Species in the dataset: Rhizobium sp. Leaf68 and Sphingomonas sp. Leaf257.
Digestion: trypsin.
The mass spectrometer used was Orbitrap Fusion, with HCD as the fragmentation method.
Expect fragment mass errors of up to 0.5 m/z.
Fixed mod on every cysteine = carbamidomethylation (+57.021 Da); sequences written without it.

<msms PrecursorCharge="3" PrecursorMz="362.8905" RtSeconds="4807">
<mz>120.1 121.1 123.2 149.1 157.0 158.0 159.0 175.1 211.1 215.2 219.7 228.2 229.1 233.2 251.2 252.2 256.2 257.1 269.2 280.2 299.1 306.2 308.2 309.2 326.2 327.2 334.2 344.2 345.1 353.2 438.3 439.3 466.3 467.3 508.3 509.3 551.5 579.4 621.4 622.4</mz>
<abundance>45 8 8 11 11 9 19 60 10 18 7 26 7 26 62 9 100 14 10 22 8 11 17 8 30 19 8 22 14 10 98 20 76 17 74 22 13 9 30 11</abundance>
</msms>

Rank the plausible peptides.
- RVPILFWR (confidence 98%)

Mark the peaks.
b2 256.2
b4 466.3
y3 508.3
y1 175.1
Imm-F 120.1
y4 621.4
a2 228.2
y3 13C 509.3
y2-NH3 344.2
Imm-W 159.0
b4 13C 467.3
y4 13C 622.4
b3 353.2
b5 579.4